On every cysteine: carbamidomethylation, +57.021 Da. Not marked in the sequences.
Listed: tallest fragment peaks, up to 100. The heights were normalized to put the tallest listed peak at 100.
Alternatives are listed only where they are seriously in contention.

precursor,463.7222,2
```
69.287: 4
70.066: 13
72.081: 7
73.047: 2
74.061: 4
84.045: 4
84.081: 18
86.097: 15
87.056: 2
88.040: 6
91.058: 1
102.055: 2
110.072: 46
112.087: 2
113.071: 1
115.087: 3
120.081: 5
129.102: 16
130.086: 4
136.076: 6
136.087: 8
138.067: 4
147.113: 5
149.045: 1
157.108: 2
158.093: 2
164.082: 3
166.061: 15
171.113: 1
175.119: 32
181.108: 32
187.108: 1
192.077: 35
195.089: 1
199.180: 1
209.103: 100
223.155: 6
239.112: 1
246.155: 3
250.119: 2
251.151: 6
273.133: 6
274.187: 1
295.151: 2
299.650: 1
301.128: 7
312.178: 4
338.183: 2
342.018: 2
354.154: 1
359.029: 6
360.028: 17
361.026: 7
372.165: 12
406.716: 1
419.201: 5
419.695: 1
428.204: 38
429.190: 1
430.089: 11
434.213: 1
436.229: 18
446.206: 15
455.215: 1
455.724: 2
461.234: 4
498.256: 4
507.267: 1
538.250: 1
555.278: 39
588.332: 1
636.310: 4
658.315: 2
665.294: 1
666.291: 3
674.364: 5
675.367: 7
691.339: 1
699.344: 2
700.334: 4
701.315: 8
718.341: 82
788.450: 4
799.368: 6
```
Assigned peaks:
imm. H: 110.07
imm. R-NH3: 112.09
imm. Y: 136.08
y1-H2O: 157.11
y1-NH3: 158.09
y1: 175.12
a2: 181.11
b2: 209.10
int(HY-CO): 273.13
y2-NH3: 295.15
int(HY): 301.13
y2: 312.18
b3-H2O: 354.15
b3: 372.17
y6-NH3++: 419.70
y6++: 428.20
b4: 429.19
y3: 498.26
y4-NH3: 538.25
y4: 555.28
y5-NH3: 701.32
y5: 718.34
Assignment: AHYGWHR
ID confidence: 99%
PTMs: none
Molecular formula: C43H55N15O9
Calculated monoisotopic mass: 925.4307 Da
Precursor mass error: -0.9 ppm
Cleavages seen: 6 of 6
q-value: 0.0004
Precursor neutral mass: 925.430 Da
Residues whose order the peaks leave open: none

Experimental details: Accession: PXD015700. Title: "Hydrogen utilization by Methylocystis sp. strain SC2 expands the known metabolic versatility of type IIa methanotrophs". This sample is of Methylocystis hydrogenophila origin. Conditions of this sample: strain: SC2; material: cells. Cleavage enzyme: trypsin. Source instrument: Q Exactive.